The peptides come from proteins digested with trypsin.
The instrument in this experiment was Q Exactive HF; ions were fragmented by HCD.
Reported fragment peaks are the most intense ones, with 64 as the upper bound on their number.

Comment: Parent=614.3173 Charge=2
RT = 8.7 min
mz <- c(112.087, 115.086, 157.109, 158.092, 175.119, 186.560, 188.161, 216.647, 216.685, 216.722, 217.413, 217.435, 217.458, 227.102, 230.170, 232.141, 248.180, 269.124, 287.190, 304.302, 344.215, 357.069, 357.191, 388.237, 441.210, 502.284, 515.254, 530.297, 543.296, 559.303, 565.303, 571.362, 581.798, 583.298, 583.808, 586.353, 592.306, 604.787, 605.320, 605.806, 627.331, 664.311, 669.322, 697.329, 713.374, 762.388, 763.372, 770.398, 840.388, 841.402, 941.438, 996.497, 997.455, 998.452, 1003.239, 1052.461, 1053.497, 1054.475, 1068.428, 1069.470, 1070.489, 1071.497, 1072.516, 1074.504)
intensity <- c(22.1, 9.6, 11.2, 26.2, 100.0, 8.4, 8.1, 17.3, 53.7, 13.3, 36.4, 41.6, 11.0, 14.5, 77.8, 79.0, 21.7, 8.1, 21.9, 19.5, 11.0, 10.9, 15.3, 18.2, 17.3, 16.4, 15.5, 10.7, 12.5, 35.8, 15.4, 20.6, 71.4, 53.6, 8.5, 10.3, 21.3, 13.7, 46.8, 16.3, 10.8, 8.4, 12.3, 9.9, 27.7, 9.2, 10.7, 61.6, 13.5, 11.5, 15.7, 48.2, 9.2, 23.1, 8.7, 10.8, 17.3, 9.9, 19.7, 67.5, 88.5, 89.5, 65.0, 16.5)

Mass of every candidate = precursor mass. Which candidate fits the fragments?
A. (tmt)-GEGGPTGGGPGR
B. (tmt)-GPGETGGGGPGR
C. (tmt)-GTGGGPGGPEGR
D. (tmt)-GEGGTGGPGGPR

(C)
Matched b and y ions stand at 7 for A, 6 for B, 14 for C and 4 for D.

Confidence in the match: very strong
Fragment ions: imm R-NH3 at 112.087 | y1-H2O at 157.109 | y1-NH3 at 158.092 | y1 at 175.119 | whole tag at 230.170 | y2 at 232.141 | internal GGGP at 269.124 | b1 at 287.190 | b2 at 388.237 | y4-NH3 at 441.210 | b4 at 502.284 | y5 at 515.254 | b5 at 559.303 | p-H2O²⁺ at 605.320 | p-NH3²⁺ at 605.806 | y7 at 669.322 | b7 at 713.374 | b8 at 770.398 | y10 at 840.388 | y11 at 941.438 | b10 at 996.497 | b11 at 1053.497